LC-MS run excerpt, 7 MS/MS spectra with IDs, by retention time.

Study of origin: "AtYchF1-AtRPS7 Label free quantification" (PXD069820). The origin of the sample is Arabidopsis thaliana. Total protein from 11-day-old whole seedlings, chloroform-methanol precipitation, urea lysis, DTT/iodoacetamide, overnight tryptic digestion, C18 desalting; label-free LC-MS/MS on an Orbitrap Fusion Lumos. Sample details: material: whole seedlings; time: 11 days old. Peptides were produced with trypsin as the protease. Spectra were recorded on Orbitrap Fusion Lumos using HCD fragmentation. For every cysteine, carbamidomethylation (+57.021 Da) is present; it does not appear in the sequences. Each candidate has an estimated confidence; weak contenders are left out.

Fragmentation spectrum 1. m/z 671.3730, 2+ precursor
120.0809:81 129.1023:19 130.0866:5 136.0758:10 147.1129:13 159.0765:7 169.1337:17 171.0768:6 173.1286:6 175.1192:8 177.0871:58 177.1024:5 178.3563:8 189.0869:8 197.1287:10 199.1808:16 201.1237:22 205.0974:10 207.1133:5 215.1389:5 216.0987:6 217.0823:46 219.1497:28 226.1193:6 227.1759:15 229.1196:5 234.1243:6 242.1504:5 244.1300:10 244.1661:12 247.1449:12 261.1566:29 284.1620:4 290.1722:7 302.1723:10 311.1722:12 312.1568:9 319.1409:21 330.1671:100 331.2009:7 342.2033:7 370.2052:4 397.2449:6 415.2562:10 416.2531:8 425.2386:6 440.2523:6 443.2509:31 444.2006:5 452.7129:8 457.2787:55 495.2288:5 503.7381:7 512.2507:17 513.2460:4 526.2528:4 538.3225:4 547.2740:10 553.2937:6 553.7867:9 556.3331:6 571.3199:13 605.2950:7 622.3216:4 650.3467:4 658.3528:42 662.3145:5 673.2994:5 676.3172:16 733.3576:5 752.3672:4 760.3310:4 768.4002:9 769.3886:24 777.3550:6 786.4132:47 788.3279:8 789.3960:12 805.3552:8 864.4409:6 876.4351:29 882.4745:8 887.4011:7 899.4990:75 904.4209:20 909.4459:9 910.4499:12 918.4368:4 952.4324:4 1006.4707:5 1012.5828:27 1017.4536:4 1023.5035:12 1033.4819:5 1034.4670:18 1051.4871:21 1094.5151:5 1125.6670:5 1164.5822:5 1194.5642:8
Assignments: 129.1023 is y_1-H2O, 130.0866 is y_1-NH3, 147.1129 is y_1, 169.1337 is internal PV-CO, 189.0869 is a_2, 197.1287 is internal PV, 199.1808 is internal LL-CO, 201.1237 is internal DL-CO, 216.0987 is internal QS, 217.0823 is b_2, 227.1759 is internal LL, 229.1196 is internal DL, 242.1504 is internal LQ, 244.1300 is y_2-NH3, 261.1566 is y_2, 302.1723 is a_3, 311.1722 is internal NPV, 312.1568 is b_3-H2O, 330.1671 is b_3, 342.2033 is internal DLL, 415.2562 is a_4, 425.2386 is b_4-H2O, 440.2523 is y_4-NH3, 443.2509 is b_4, 457.2787 is y_4, 538.3225 is b_5-H2O, 556.3331 is b_5, 571.3199 is y_5, 658.3528 is y_6, 768.4002 is y_7-H2O, 769.3886 is y_7-NH3, 786.4132 is y_7, 882.4745 is y_8-NH3, 899.4990 is y_8, 1012.5828 is y_9, 1125.6670 is y_10
Shortlist:
  TDLLLQSNPVNK (99%)
Order taken from the database: T1-D2, P9-V10

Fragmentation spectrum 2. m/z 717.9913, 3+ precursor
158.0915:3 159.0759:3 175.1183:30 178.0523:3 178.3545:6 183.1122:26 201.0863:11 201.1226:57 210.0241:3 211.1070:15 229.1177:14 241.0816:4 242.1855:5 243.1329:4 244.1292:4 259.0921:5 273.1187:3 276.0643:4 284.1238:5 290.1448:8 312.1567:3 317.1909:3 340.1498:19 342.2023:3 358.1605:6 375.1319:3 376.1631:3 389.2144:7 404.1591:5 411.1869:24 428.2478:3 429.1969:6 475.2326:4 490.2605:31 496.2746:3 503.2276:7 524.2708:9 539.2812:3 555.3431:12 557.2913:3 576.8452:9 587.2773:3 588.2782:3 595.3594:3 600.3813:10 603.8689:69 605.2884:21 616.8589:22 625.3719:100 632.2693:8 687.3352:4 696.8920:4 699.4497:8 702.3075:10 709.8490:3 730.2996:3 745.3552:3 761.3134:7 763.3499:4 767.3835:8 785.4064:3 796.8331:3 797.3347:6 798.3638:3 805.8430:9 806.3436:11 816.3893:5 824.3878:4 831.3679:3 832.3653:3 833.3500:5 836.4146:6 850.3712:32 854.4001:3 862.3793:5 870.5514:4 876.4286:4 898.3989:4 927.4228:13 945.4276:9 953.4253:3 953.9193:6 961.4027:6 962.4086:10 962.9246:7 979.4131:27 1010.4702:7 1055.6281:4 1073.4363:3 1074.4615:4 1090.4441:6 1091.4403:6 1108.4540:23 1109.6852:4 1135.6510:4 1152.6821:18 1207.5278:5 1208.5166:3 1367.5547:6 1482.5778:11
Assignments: 158.0915 is y_1-NH3, 175.1183 is y_1, 201.0863 is internal EA, 201.1226 is a_2, 211.1070 is b_2-H2O, 229.1177 is b_2, 241.0816 is internal EE-H2O, 242.1855 is internal IK, 244.1292 is internal KD, 259.0921 is internal EE, 273.1187 is y_2-NH3, 276.0643 is internal DC, 290.1448 is y_2, 340.1498 is b_3-H2O, 358.1605 is b_3, 375.1319 is internal DCV, 389.2144 is y_3, 404.1591 is internal KDC, 411.1869 is b_4-H2O, 428.2478 is internal AIKD, 429.1969 is b_4, 490.2605 is y_4, 503.2276 is internal KDCV, 524.2708 is b_5-H2O, 587.2773 is b_10++, 605.2884 is y_5, 702.3075 is y_6-NH3, 767.3835 is b_7-H2O, 785.4064 is b_7, 796.8331 is y_13-H2O++, 797.3347 is y_13-NH3++, 805.8430 is y_13++, 806.3436 is y_13++ isotope, 832.3653 is y_7-H2O, 833.3500 is y_7-NH3, 850.3712 is y_7, 862.3793 is y_14++, 927.4228 is b_8-H2O, 945.4276 is b_8, 953.4253 is y_16-H2O++, 953.9193 is y_16-NH3++, 961.4027 is y_8-H2O, 979.4131 is y_8, 1090.4441 is y_9-H2O, 1091.4403 is y_9-H2O isotope, 1108.4540 is y_9, 1207.5278 is y_10, 1367.5547 is y_11, 1482.5778 is y_12
Shortlist:
  EVEAIKDCVEEMNDTVDR (99%)
Order taken from the database: E1-V2, M12-N13

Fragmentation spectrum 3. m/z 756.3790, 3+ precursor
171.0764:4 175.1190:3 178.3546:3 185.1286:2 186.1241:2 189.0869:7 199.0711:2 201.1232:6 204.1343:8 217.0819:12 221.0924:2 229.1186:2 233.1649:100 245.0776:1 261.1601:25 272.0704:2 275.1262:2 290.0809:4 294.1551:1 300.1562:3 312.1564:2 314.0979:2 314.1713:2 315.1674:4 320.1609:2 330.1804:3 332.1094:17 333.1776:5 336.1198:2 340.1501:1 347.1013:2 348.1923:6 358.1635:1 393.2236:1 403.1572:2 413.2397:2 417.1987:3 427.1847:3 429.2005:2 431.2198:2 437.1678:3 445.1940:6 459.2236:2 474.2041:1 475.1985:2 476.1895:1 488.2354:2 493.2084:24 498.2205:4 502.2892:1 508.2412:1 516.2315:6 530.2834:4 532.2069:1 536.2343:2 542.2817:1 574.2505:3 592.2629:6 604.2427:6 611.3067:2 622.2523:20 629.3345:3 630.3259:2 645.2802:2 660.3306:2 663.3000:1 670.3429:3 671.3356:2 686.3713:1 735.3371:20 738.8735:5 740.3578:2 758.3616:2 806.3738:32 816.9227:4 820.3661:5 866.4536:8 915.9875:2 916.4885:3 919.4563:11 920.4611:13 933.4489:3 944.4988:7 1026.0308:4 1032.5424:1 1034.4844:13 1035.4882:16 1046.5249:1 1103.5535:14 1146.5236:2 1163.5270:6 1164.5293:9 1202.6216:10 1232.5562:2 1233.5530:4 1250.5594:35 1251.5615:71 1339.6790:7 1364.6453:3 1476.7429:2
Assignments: 175.1190 is y_1, 189.0869 is a_2, 199.0711 is b_2-H2O, 217.0819 is b_2, 437.1678 is b_4, 508.2412 is a_5, 536.2343 is b_5, 611.3067 is b_12++, 660.3306 is y_5, 670.3429 is y_11++, 738.8735 is y_12++, 816.9227 is y_14++, 820.3661 is y_6, 866.4536 is y_15++, 915.9875 is y_16++, 916.4885 is y_16++ isotope, 933.4489 is y_7, 944.4988 is y_17++, 1026.0308 is y_18++, 1046.5249 is y_8, 1103.5535 is y_9, 1202.6216 is y_10, 1339.6790 is y_11, 1476.7429 is y_12
Shortlist:
  TDYGVVGVHHVGLLCENLER (99%)
Order taken from the database: T1-D2, G7-V8, E16-E19

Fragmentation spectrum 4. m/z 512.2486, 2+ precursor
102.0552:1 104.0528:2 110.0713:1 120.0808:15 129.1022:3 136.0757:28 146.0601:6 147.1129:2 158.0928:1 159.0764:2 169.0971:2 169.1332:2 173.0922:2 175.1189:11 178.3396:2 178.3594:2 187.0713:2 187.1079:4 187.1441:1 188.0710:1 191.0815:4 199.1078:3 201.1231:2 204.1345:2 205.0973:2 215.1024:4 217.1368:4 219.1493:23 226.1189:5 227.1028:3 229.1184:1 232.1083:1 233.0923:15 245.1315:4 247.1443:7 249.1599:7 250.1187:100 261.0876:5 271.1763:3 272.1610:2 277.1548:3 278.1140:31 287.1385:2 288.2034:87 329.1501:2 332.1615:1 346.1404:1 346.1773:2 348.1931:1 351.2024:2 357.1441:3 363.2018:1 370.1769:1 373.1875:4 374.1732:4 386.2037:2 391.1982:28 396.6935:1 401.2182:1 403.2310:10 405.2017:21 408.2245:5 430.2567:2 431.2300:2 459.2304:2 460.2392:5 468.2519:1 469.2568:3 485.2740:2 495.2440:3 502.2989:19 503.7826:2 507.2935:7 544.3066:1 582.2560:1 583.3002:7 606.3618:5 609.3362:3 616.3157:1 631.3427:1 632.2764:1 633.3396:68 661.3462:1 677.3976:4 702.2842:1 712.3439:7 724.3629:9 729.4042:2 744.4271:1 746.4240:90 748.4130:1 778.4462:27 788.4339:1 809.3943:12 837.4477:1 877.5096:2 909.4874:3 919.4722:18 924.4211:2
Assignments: 102.0552 is E immonium, 120.0808 is F immonium, 158.0928 is y_1-NH3, 175.1189 is y_1, 187.1079 is a_2, 215.1024 is b_2, 405.2017 is y_6++, 469.2568 is y_3, 583.3002 is y_4, 712.3439 is y_5, 809.3943 is y_6, 924.4211 is y_7
Shortlist:
  VDPENFFR (90%)
Order taken from the database: none
Apparently also in the isolation window: FVTAVVGFGK/2 at m/z 512.80, with 147.1129 is y_1, 204.1345 is y_2, 247.1443 is b_2, 348.1931 is b_3, 351.2024 is y_3, 408.2245 is y_4, 507.2935 is y_5, 606.3618 is y_6, 677.3976 is y_7, 778.4462 is y_8, 877.5096 is y_9

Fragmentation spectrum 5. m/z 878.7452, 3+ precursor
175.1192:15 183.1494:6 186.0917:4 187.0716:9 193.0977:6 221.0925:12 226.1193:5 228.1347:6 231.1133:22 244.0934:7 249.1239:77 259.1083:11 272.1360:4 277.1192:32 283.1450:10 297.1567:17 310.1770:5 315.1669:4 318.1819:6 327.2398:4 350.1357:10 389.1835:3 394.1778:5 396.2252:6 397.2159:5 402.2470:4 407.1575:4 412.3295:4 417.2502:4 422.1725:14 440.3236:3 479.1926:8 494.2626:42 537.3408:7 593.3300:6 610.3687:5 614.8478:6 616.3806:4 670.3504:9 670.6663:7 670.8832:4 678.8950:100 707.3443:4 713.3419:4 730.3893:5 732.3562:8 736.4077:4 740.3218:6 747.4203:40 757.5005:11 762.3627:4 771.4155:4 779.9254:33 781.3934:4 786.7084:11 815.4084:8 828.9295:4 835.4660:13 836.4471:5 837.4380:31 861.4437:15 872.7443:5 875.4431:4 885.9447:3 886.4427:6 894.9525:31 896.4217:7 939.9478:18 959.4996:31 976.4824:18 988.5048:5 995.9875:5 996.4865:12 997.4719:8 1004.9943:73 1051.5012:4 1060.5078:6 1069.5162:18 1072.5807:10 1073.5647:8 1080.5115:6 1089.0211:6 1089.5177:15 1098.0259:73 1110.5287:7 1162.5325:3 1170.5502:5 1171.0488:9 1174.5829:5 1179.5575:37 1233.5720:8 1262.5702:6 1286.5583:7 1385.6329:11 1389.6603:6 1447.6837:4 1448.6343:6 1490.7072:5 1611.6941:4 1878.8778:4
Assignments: 175.1192 is y_1, 187.0716 is internal GE, 193.0977 is internal YG-CO, 221.0925 is internal YG, 228.1347 is internal IN, 244.0934 is internal GEG, 249.1239 is a_2, 259.1083 is b_2-H2O, 272.1360 is y_2-NH3, 277.1192 is b_2, 350.1357 is internal YGE, 402.2470 is y_3, 407.1575 is internal YGEG, 422.1725 is b_3-H2O, 479.1926 is b_4-H2O, 614.8478 is y_10++, 616.3806 is y_5, 678.8950 is y_11++, 730.3893 is y_6-NH3, 732.3562 is y_19+++, 736.4077 is y_12++, 747.4203 is y_6, 771.4155 is y_13-NH3++, 779.9254 is y_13++, 786.7084 is y_20+++, 828.9295 is y_14-NH3++, 837.4380 is y_14++, 872.7443 is prec-H2O+++, 885.9447 is y_15-H2O++, 886.4427 is y_15-NH3++, 894.9525 is y_15++, 959.4996 is y_8, 976.4824 is y_16++, 995.9875 is y_17-H2O++, 996.4865 is y_17-NH3++, 1004.9943 is y_17++, 1060.5078 is y_18-H2O++, 1069.5162 is y_18++, 1072.5807 is y_9, 1089.0211 is y_19-H2O++, 1089.5177 is y_19-NH3++, 1098.0259 is y_19++, 1170.5502 is y_20-H2O++, 1171.0488 is y_20-NH3++, 1179.5575 is y_20++
Shortlist:
  EFYGEGYDDSDKRIPDMTIINR (99%)
Order taken from the database: E1-F2, P15-D16, T18-I19, I20-N21

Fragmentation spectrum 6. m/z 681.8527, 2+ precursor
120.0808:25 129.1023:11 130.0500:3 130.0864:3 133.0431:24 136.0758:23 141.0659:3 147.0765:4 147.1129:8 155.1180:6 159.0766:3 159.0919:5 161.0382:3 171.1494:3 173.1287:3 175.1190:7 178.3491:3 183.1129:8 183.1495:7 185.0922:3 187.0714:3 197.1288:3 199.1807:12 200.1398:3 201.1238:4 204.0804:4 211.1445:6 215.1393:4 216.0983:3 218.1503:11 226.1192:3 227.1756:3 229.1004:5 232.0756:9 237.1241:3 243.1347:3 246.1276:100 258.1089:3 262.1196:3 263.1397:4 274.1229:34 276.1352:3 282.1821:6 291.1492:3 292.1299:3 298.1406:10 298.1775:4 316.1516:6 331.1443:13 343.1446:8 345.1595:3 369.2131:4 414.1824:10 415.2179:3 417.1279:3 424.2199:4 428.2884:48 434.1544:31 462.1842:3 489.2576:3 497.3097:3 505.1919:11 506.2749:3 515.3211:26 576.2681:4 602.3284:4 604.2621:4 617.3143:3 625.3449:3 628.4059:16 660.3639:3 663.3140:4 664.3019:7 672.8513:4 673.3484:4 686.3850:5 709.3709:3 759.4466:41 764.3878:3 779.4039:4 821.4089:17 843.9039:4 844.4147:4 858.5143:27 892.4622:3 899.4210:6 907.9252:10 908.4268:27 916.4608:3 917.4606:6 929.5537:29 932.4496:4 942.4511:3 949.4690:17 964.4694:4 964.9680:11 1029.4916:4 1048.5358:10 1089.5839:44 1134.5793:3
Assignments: 129.1023 is y_1-H2O, 130.0864 is y_1-NH3, 133.0431 is a_1, 147.1129 is y_1, 183.1495 is internal PL-CO, 185.0922 is internal SP, 200.1398 is y_2-H2O, 201.1238 is y_2-NH3, 204.0804 is internal CA-CO, 211.1445 is internal PL, 218.1503 is y_2, 232.0756 is internal CA, 246.1276 is a_2, 274.1229 is b_2, 282.1821 is internal PLA, 298.1775 is internal LSP, 331.1443 is internal CAV, 345.1595 is internal LCA, 369.2131 is internal SPLA, 428.2884 is y_4, 434.1544 is b_3, 462.1842 is internal CAVM, 497.3097 is y_5-H2O, 505.1919 is b_4, 515.3211 is y_5, 576.2681 is a_5, 604.2621 is b_5, 628.4059 is y_6, 672.8513 is prec-H2O++, 673.3484 is prec-H2O++ isotope, 759.4466 is y_7, 858.5143 is y_8, 929.5537 is y_9, 1089.5839 is y_10
Shortlist:
  CLCAVMLSPLAK (99%)
Order taken from the database: C1-L2, P9-L10

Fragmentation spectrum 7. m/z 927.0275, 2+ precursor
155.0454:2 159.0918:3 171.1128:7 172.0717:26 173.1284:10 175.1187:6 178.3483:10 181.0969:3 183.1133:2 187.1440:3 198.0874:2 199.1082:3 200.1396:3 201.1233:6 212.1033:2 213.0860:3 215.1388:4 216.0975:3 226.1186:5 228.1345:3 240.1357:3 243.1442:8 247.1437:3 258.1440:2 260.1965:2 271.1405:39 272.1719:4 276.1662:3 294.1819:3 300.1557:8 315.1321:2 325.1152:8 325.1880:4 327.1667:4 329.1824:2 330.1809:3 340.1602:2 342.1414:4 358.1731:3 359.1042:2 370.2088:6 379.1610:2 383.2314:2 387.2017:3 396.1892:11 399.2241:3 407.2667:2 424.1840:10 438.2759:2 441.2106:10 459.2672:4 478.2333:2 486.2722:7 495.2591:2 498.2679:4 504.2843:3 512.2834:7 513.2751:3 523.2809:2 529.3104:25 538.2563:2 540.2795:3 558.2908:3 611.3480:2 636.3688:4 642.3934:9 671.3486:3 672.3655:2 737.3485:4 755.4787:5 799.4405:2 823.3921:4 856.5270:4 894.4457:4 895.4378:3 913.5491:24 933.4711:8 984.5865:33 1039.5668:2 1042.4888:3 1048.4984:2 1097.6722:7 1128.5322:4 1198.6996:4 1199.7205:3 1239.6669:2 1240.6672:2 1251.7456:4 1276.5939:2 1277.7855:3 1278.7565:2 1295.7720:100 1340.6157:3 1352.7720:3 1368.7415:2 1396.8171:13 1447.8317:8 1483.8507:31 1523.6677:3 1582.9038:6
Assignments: 155.0454 is b_2-NH3, 172.0717 is b_2, 173.1284 is internal VT-CO, 175.1187 is y_1, 181.0969 is internal TP-H2O, 183.1133 is internal VT-H2O, 187.1440 is internal TI-CO, 199.1082 is internal TP, 201.1233 is internal VT, 215.1388 is internal TI, 240.1357 is internal GVT-H2O, 243.1442 is a_3, 258.1440 is internal GVT, 271.1405 is b_3, 276.1662 is y_2, 370.2088 is b_4, 383.2314 is internal PTIA, 512.2834 is y_5-NH3, 529.3104 is y_5, 540.2795 is b_6-H2O, 558.2908 is b_6, 642.3934 is y_6, 755.4787 is y_7, 856.5270 is y_8, 913.5491 is y_9, 984.5865 is y_10, 1097.6722 is y_11, 1295.7720 is y_13, 1396.8171 is y_14, 1483.8507 is y_15
Shortlist:
  GNVVSTPTIAGTILPGVTR (99%)
Order taken from the database: G1-N2, P7-T8, P15-V17
Apparently also in the isolation window: GIEVIYEDPVAGADFEK/2 at m/z 926.46, with 171.1128 is b_2, 300.1557 is b_3, 399.2241 is b_4, 737.3485 is y_7, 933.4711 is y_9, 1048.4984 is y_10